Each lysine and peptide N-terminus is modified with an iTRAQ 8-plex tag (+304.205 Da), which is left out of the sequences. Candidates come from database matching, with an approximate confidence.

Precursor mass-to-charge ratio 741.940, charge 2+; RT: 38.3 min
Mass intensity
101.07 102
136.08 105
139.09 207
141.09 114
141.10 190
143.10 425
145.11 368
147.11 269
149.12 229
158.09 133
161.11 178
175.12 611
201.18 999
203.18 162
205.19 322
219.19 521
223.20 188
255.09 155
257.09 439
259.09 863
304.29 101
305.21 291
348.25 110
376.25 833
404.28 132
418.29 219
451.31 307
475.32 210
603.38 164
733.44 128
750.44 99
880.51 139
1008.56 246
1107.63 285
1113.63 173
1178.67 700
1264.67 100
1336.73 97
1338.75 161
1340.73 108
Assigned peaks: 175.12 = y1 +R; 733.44 = y6; 880.51 = y7 +F; 1008.56 = y8 +Q; 1107.63 = y9 +V; 376.25 = b1 +A; 475.32 = b2 +V; 603.38 = b3 +Q; 750.44 = b4 +F; 158.09 = y1-NH3; 1178.67 = b8-NH3; 348.25 = a1; 101.07 = immonium Q; 305.21 = cleaved tag
ID: AVQFFVQALR
Conf.: firm
Elemental formula: C63[13C]7H111N18[15N]O16
Calculated monoisotopic mass: 1481.8661 Da
Matched intensity: 36%
Backbone bonds with an ion: 5 of 9
Precursor neutral mass: 1481.865 Da
Order not shown by the fragments: F5-L9

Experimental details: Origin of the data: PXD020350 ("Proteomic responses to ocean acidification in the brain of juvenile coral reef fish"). Species: Acanthochromis polyacanthus. Conditions of this sample: material: whole brain; time: juvenile, 5 weeks old; extract: protein, tryptic peptides, SCX fractionated; mixed channels: control and elevated CO2 (short-term, long-term, inter-generational) for sensitive and tolerant parental phenotypes. The enzyme used for digestion was trypsin. For these measurements the instrument was Q Exactive HF.